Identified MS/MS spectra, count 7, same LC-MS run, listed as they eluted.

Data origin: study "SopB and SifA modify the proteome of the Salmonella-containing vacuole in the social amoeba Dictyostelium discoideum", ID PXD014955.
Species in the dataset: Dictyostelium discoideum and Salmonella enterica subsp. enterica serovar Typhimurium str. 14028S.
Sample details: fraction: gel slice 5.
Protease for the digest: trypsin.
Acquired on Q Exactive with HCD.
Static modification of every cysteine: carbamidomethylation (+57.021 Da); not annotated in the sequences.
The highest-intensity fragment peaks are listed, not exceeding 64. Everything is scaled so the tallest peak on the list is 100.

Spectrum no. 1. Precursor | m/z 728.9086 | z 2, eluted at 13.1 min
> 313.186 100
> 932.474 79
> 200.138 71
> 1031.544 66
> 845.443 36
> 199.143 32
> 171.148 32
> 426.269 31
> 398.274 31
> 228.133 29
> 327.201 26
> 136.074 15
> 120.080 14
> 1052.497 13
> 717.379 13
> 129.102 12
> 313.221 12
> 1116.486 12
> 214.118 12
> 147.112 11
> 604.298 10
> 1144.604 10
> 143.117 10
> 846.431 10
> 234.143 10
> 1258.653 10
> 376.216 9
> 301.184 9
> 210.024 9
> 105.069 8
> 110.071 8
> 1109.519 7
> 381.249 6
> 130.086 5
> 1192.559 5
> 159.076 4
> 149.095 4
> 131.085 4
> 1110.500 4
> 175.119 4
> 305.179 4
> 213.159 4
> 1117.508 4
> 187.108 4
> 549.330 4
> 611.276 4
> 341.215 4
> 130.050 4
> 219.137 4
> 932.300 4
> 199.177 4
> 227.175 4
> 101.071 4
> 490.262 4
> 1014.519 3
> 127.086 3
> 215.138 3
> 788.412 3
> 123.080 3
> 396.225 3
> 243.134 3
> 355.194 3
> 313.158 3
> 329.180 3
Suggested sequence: VVNIVSGALNNAASK
ID confidence: high
Next best: none close
Precursor error: -1.3 ppm
Protein's organism: Dictyostelium discoideum
Measured neutral mass: 1455.803 Da
Fragment annotation:
> 313.186 100 b3
> 932.474 79 y10
> 200.138 71 internal NI-CO
> 1031.544 66 y11
> 845.443 36 y9
> 199.143 32 b2
> 171.148 32 a2
> 426.269 31 b4
> 398.274 31 a4
> 228.133 29 internal NI
> 327.201 26 internal VNI
> 136.074 15 unassigned
> 120.080 14 unassigned
> 1052.497 13 unassigned
> 717.379 13 y7
> 129.102 12 y1-H2O
> 313.221 12 unassigned
> 1116.486 12 unassigned
> 214.118 12 internal VN
> 147.112 11 y1
> 604.298 10 y6
> 1144.604 10 unassigned
> 143.117 10 unassigned
> 846.431 10 unassigned
> 234.143 10 y2
> 1258.653 10 y13
> 376.216 9 y4
> 301.184 9 unassigned
> 210.024 9 unassigned
> 105.069 8 unassigned
> 110.071 8 unassigned
> 1109.519 7 unassigned
> 381.249 6 unassigned
> 130.086 5 y1-NH3
> 1192.559 5 unassigned
> 159.076 4 internal AS
> 149.095 4 unassigned
> 131.085 4 unassigned
> 1110.500 4 unassigned
> 175.119 4 unassigned
> 305.179 4 y3
> 213.159 4 internal IV
> 1117.508 4 unassigned
> 187.108 4 internal VS
> 549.330 4 unassigned
> 611.276 4 unassigned
> 341.215 4 unassigned
> 130.050 4 unassigned
> 219.137 4 unassigned
> 932.300 4 unassigned
> 199.177 4 unassigned
> 227.175 4 unassigned
> 101.071 4 unassigned
> 490.262 4 y5
> 1014.519 3 y11-NH3
> 127.086 3 unassigned
> 215.138 3 unassigned
> 788.412 3 y8
> 123.080 3 unassigned
> 396.225 3 unassigned
> 243.134 3 unassigned
> 355.194 3 unassigned
> 313.158 3 unassigned
> 329.180 3 internal SGAL

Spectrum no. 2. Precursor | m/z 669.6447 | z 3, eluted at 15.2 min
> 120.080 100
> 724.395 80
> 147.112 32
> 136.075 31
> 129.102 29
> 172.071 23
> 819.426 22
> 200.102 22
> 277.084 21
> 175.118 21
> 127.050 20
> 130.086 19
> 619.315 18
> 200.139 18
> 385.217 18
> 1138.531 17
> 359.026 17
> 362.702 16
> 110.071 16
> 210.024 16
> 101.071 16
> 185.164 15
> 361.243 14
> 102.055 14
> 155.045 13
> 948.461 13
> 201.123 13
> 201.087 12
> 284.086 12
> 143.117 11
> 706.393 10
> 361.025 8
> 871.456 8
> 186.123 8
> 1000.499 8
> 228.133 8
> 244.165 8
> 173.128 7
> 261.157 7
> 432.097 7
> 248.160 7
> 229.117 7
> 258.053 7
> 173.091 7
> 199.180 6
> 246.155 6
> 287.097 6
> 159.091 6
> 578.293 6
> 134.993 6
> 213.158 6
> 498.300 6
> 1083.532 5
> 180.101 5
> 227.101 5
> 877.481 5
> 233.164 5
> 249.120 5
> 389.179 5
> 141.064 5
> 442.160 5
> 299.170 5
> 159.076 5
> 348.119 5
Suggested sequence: GNEM(+15.99)AEVLM(+15.99)EFPELHTK
ID confidence: high
Next best: none close
Precursor error: -0.1 ppm
Protein's organism: Dictyostelium discoideum
Measured neutral mass: 2005.912 Da
Fragment annotation:
> 120.080 100 immonium F
> 724.395 80 y6
> 147.112 32 y1
> 136.075 31 unassigned
> 129.102 29 y1-H2O
> 172.071 23 b2
> 819.426 22 unassigned
> 200.102 22 unassigned
> 277.084 21 internal EM(+15.99)
> 175.118 21 unassigned
> 127.050 20 unassigned
> 130.086 19 y1-NH3
> 619.315 18 unassigned
> 200.139 18 unassigned
> 385.217 18 y3
> 1138.531 17 unassigned
> 359.026 17 unassigned
> 362.702 16 y6++
> 110.071 16 immonium H
> 210.024 16 unassigned
> 101.071 16 unassigned
> 185.164 15 internal VL-CO
> 361.243 14 unassigned
> 102.055 14 immonium E
> 155.045 13 b2-NH3
> 948.461 13 unassigned
> 201.123 13 internal EV-CO
> 201.087 12 internal AE
> 284.086 12 b3-NH3
> 143.117 11 unassigned
> 706.393 10 unassigned
> 361.025 8 unassigned
> 871.456 8 y7
> 186.123 8 unassigned
> 1000.499 8 y8
> 228.133 8 unassigned
> 244.165 8 unassigned
> 173.128 7 unassigned
> 261.157 7 unassigned
> 432.097 7 unassigned
> 248.160 7 y2
> 229.117 7 internal EV
> 258.053 7 unassigned
> 173.091 7 internal AE-CO
> 199.180 6 unassigned
> 246.155 6 unassigned
> 287.097 6 unassigned
> 159.091 6 unassigned
> 578.293 6 internal PELHT
> 134.993 6 unassigned
> 213.158 6 internal VL
> 498.300 6 y4
> 1083.532 5 unassigned
> 180.101 5 unassigned
> 227.101 5 internal PE
> 877.481 5 unassigned
> 233.164 5 unassigned
> 249.120 5 unassigned
> 389.179 5 unassigned
> 141.064 5 unassigned
> 442.160 5 unassigned
> 299.170 5 unassigned
> 159.076 5 unassigned
> 348.119 5 internal EM(+15.99)A

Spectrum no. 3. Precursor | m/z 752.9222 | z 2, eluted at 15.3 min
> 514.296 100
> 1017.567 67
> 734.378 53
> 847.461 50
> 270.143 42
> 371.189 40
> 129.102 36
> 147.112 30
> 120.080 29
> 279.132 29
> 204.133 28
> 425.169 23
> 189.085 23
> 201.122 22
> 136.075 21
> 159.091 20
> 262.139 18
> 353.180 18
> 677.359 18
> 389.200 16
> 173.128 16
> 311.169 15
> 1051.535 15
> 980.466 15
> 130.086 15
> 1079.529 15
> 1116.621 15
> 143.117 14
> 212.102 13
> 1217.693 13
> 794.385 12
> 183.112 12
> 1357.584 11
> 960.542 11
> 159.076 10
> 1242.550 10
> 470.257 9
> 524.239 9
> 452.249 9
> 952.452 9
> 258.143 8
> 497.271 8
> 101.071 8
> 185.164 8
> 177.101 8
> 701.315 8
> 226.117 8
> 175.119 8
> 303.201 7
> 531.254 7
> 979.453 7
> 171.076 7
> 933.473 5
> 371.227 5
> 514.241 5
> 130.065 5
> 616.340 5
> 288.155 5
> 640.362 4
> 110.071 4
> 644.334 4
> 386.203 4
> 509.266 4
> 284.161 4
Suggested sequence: TSVTVGIIGYPNVGK
ID confidence: high
Next best: none close
Precursor error: +0.1 ppm
Protein's organism: Dictyostelium discoideum
Measured neutral mass: 1503.830 Da
Fragment annotation:
> 514.296 100 y5
> 1017.567 67 y10
> 734.378 53 y7
> 847.461 50 y8
> 270.143 42 b3-H2O
> 371.189 40 b4-H2O
> 129.102 36 y1-H2O
> 147.112 30 y1
> 120.080 29 unassigned
> 279.132 29 unassigned
> 204.133 28 y2
> 425.169 23 unassigned
> 189.085 23 b2
> 201.122 22 internal VT
> 136.075 21 immonium Y
> 159.091 20 unassigned
> 262.139 18 unassigned
> 353.180 18 unassigned
> 677.359 18 y6
> 389.200 16 b4
> 173.128 16 internal VT-CO
> 311.169 15 internal PNV
> 1051.535 15 unassigned
> 980.466 15 unassigned
> 130.086 15 y1-NH3
> 1079.529 15 unassigned
> 1116.621 15 unassigned
> 143.117 14 unassigned
> 212.102 13 internal PN
> 1217.693 13 y12
> 794.385 12 unassigned
> 183.112 12 internal VT-H2O
> 1357.584 11 unassigned
> 960.542 11 y9
> 159.076 10 unassigned
> 1242.550 10 unassigned
> 470.257 9 b5-H2O
> 524.239 9 unassigned
> 452.249 9 unassigned
> 952.452 9 unassigned
> 258.143 8 internal TVG
> 497.271 8 y5-NH3
> 101.071 8 unassigned
> 185.164 8 unassigned
> 177.101 8 unassigned
> 701.315 8 unassigned
> 226.117 8 unassigned
> 175.119 8 unassigned
> 303.201 7 y3
> 531.254 7 unassigned
> 979.453 7 unassigned
> 171.076 7 b2-H2O
> 933.473 5 unassigned
> 371.227 5 internal TVGI
> 514.241 5 unassigned
> 130.065 5 unassigned
> 616.340 5 unassigned
> 288.155 5 b3
> 640.362 4 b7-H2O
> 110.071 4 unassigned
> 644.334 4 unassigned
> 386.203 4 unassigned
> 509.266 4 unassigned
> 284.161 4 unassigned

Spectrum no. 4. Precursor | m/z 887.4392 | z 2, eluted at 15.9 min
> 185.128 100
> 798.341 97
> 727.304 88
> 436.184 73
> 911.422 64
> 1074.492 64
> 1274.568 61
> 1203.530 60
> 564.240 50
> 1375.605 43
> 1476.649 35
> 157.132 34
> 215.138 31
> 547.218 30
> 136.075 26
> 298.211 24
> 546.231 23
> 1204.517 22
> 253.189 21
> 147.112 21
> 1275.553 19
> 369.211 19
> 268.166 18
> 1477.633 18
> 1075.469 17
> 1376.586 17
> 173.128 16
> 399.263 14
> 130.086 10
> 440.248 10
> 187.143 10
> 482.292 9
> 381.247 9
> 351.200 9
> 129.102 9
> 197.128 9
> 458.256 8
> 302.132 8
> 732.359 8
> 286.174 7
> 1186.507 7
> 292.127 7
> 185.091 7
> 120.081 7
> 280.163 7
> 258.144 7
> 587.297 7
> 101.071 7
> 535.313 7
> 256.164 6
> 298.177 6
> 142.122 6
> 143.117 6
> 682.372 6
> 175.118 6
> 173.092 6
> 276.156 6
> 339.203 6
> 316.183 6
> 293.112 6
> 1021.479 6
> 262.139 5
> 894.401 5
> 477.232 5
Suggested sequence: LALTTAEYLAYQCEK
ID confidence: high
Next best: none close
Precursor error: -0.9 ppm
Protein's organism: Dictyostelium discoideum
Measured neutral mass: 1772.864 Da
Fragment annotation:
> 185.128 100 b2
> 798.341 97 y6
> 727.304 88 y5
> 436.184 73 y3
> 911.422 64 y7
> 1074.492 64 y8
> 1274.568 61 y10
> 1203.530 60 y9
> 564.240 50 y4
> 1375.605 43 y11
> 1476.649 35 y12
> 157.132 34 a2
> 215.138 31 internal LT
> 547.218 30 y4-NH3
> 136.075 26 immonium Y
> 298.211 24 b3
> 546.231 23 y4-H2O
> 1204.517 22 unassigned
> 253.189 21 unassigned
> 147.112 21 y1
> 1275.553 19 unassigned
> 369.211 19 unassigned
> 268.166 18 internal ALT-H2O
> 1477.633 18 unassigned
> 1075.469 17 unassigned
> 1376.586 17 unassigned
> 173.128 16 unassigned
> 399.263 14 b4
> 130.086 10 y1-NH3
> 440.248 10 unassigned
> 187.143 10 internal LT-CO
> 482.292 9 b5-H2O
> 381.247 9 b4-H2O
> 351.200 9 unassigned
> 129.102 9 y1-H2O
> 197.128 9 internal LT-H2O
> 458.256 8 unassigned
> 302.132 8 internal TAE
> 732.359 8 unassigned
> 286.174 7 internal ALT
> 1186.507 7 y9-NH3
> 292.127 7 internal YQ
> 185.091 7 unassigned
> 120.081 7 unassigned
> 280.163 7 unassigned
> 258.144 7 y2-H2O
> 587.297 7 unassigned
> 101.071 7 immonium Q
> 535.313 7 unassigned
> 256.164 6 unassigned
> 298.177 6 internal LTT-H2O
> 142.122 6 unassigned
> 143.117 6 unassigned
> 682.372 6 b7-H2O
> 175.118 6 unassigned
> 173.092 6 internal TA
> 276.156 6 y2
> 339.203 6 unassigned
> 316.183 6 internal LTT
> 293.112 6 internal EY
> 1021.479 6 unassigned
> 262.139 5 unassigned
> 894.401 5 y7-NH3
> 477.232 5 internal AEYL

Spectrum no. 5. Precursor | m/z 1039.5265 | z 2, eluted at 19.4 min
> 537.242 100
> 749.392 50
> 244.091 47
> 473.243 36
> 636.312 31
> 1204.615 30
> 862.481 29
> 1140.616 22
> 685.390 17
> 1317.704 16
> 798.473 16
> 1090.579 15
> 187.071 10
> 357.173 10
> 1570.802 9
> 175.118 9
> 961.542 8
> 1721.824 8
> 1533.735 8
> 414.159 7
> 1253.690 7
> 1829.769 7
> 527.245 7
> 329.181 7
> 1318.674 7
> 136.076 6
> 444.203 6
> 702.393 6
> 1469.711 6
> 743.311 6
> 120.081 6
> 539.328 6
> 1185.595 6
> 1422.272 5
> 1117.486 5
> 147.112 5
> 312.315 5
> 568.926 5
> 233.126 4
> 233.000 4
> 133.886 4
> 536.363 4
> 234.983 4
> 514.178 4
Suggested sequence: DAGLSTSEINEVILVGGM(+15.99)TR
ID confidence: high
Next best: none close
Precursor error: +1.1 ppm
Protein's organism: Dictyostelium discoideum
Measured neutral mass: 2077.038 Da
Fragment annotation:
> 537.242 100 y5
> 749.392 50 y7
> 244.091 47 b3
> 473.243 36 y5-CH4SO
> 636.312 31 y6
> 1204.615 30 y11
> 862.481 29 y8
> 1140.616 22 unassigned
> 685.390 17 y7-CH4SO
> 1317.704 16 y12
> 798.473 16 y8-CH4SO
> 1090.579 15 y10
> 187.071 10 b2
> 357.173 10 b4
> 1570.802 9 unassigned
> 175.118 9 y1
> 961.542 8 y9
> 1721.824 8 unassigned
> 1533.735 8 unassigned
> 414.159 7 unassigned
> 1253.690 7 unassigned
> 1829.769 7 unassigned
> 527.245 7 b6-H2O
> 329.181 7 a4
> 1318.674 7 unassigned
> 136.076 6 unassigned
> 444.203 6 b5
> 702.393 6 unassigned
> 1469.711 6 unassigned
> 743.311 6 b8-H2O
> 120.081 6 unassigned
> 539.328 6 unassigned
> 1185.595 6 unassigned
> 1422.272 5 unassigned
> 1117.486 5 b11
> 147.112 5 unassigned
> 312.315 5 unassigned
> 568.926 5 unassigned
> 233.126 4 unassigned
> 233.000 4 unassigned
> 133.886 4 unassigned
> 536.363 4 unassigned
> 234.983 4 unassigned
> 514.178 4 unassigned

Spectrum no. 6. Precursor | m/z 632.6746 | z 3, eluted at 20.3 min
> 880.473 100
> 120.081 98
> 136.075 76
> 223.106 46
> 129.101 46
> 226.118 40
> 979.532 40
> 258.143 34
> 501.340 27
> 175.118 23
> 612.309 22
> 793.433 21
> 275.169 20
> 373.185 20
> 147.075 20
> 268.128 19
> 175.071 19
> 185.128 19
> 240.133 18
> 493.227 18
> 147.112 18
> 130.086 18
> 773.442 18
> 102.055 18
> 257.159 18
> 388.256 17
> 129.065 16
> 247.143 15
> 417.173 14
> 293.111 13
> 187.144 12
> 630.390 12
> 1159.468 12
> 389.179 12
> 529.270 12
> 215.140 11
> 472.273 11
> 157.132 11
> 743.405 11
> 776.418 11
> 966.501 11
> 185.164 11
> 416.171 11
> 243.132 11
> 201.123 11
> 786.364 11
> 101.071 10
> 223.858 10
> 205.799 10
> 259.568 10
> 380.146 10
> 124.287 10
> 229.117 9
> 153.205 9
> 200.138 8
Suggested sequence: SSPQFGVTLVSYELLQK
ID confidence: high
Next best: none close
Precursor error: -1.1 ppm
Protein's organism: Dictyostelium discoideum
Measured neutral mass: 1895.002 Da
Fragment annotation:
> 880.473 100 y7
> 120.081 98 immonium F
> 136.075 76 immonium Y
> 223.106 46 unassigned
> 129.101 46 y1-H2O
> 226.118 40 internal PQ
> 979.532 40 y8
> 258.143 34 y2-NH3
> 501.340 27 y4
> 175.118 23 unassigned
> 612.309 22 unassigned
> 793.433 21 y6
> 275.169 20 y2
> 373.185 20 internal PQF
> 147.075 20 a2
> 268.128 19 unassigned
> 175.071 19 b2
> 185.128 19 unassigned
> 240.133 18 unassigned
> 493.227 18 internal SYEL
> 147.112 18 y1
> 130.086 18 y1-NH3
> 773.442 18 unassigned
> 102.055 18 immonium E
> 257.159 18 y2-H2O
> 388.256 17 y3
> 129.065 16 unassigned
> 247.143 15 unassigned
> 417.173 14 unassigned
> 293.111 13 internal YE
> 187.144 12 internal TL-CO
> 630.390 12 y5
> 1159.468 12 unassigned
> 389.179 12 unassigned
> 529.270 12 internal PQFGV
> 215.140 11 internal TL
> 472.273 11 unassigned
> 157.132 11 unassigned
> 743.405 11 unassigned
> 776.418 11 y6-NH3
> 966.501 11 unassigned
> 185.164 11 unassigned
> 416.171 11 unassigned
> 243.132 11 internal EL
> 201.123 11 internal VT
> 786.364 11 b8-H2O
> 101.071 10 immonium Q
> 223.858 10 unassigned
> 205.799 10 unassigned
> 259.568 10 unassigned
> 380.146 10 internal SYE
> 124.287 10 unassigned
> 229.117 9 unassigned
> 153.205 9 unassigned
> 200.138 8 unassigned

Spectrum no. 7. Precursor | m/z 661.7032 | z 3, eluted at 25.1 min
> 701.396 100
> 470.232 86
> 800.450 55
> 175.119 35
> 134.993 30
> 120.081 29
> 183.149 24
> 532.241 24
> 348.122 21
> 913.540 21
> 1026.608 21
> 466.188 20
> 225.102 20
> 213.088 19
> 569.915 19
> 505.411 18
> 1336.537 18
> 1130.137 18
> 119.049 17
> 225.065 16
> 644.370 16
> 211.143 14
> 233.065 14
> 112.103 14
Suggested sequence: M(+15.99)EAIAPNLTILVGEIVGAR
ID confidence: fairly high
Next best: none close
Precursor error: +0.4 ppm
Protein's organism: Dictyostelium discoideum
Measured neutral mass: 1982.088 Da
Fragment annotation:
> 701.396 100 y7
> 470.232 86 unassigned
> 800.450 55 y8
> 175.119 35 y1
> 134.993 30 unassigned
> 120.081 29 unassigned
> 183.149 24 unassigned
> 532.241 24 b5
> 348.122 21 b3
> 913.540 21 y9
> 1026.608 21 unassigned
> 466.188 20 unassigned
> 225.102 20 unassigned
> 213.088 19 b2-CH4SO
> 569.915 19 unassigned
> 505.411 18 unassigned
> 1336.537 18 unassigned
> 1130.137 18 unassigned
> 119.049 17 unassigned
> 225.065 16 unassigned
> 644.370 16 y6
> 211.143 14 unassigned
> 233.065 14 unassigned
> 112.103 14 unassigned